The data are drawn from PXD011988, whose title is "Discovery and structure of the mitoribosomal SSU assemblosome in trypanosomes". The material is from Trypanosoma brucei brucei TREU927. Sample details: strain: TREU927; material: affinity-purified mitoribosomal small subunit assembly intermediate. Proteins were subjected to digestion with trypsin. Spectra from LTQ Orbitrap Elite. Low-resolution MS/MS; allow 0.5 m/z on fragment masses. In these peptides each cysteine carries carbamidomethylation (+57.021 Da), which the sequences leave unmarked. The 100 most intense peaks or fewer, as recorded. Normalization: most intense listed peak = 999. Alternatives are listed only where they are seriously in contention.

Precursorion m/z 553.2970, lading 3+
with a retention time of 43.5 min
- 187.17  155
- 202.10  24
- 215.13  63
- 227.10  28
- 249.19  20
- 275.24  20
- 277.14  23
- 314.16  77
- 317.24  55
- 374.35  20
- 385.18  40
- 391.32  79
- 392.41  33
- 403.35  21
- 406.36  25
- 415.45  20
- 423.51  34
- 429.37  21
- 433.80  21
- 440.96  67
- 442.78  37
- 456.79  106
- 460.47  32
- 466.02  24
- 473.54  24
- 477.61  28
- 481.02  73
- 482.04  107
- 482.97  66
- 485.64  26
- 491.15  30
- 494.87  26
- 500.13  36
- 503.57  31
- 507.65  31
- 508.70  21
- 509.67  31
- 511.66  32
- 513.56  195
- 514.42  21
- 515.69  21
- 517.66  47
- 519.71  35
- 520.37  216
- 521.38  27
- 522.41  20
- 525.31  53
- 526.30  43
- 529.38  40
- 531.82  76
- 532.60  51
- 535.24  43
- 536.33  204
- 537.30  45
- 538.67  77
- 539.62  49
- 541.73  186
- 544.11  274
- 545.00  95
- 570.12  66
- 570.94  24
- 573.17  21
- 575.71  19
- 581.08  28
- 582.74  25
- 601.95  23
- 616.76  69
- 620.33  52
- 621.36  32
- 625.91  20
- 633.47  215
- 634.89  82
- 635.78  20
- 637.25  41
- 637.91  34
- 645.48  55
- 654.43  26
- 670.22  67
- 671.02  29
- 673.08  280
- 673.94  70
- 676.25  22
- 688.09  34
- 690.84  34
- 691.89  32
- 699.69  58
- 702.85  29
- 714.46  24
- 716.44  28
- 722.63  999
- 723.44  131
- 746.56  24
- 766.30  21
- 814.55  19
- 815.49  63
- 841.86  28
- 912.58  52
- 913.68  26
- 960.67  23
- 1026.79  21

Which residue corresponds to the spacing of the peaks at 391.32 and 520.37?
The gap amounts to 129.05; the matching residue is glutamate (E) at residue mass 129.04.

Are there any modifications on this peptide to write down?
Nope.

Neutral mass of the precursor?
The expression (m/z − 1.00728) × 3 evaluates to 1656.869 Da.

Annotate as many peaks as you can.
y3: 391.32
y4: 520.37
y5: 633.47
y6: 746.56
y11^2: 673.08
y12^2: 722.63
y12^3: 482.04
b2: 215.13
b6: 654.43
b8: 912.58
b8^2: 456.79
b9^2: 513.56
a2: 187.17
y4 iso1: 521.38
b8 iso1: 913.68

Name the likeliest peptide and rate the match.
DVVALREELIEESR
Match confidence: firm

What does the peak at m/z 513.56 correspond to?
At m/z 513.56 the ion is b9^2, which denotes the first 9 residues (DVVALREEL), charge 2+.

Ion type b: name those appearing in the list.
b2, b6, b8 and b9.

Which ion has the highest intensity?
m/z 722.63 represents y12^2, namely the last 12 residues (VALREELIEESR), charge 2+.

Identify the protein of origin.
Uncharacterized protein (Tb05.1P6.750, Q57ZP8), residues 603 to 616.